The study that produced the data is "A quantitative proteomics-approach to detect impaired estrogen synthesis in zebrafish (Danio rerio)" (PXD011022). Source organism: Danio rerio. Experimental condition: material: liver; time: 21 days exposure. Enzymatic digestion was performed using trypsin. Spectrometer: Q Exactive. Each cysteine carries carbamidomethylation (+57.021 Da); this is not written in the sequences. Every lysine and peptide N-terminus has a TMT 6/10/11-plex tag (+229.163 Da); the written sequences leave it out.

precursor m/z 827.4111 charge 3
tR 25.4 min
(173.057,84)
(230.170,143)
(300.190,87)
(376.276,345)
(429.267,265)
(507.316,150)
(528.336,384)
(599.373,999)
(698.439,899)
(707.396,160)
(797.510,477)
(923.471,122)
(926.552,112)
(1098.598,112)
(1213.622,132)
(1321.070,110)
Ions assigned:
173.057,internal GD
230.170,intact tag
376.276,y1+
429.267,b2+
507.316,y2+
528.336,b3+
599.373,b4+
698.439,b5+
707.396,y4+
797.510,b6+
923.471,y6+
926.552,b7+
1098.598,b9+
1213.622,b10+
Call: AQVAVVEGDDEQSSEEAMK
Reliability: 99%
Mods: only the fixed ones | Molecular formula: C97[13C]8H172N24[15N]2O40S | Theoretical neutral mass: 2479.2154 Da | Error: -1.6 ppm | Explained intensity: 96% | Cleavages seen: 12 of 18 | Species: Danio rerio | Order not shown by the fragments: A1-Q2, G8-D9, E11-S13, S14-E15, E16-A17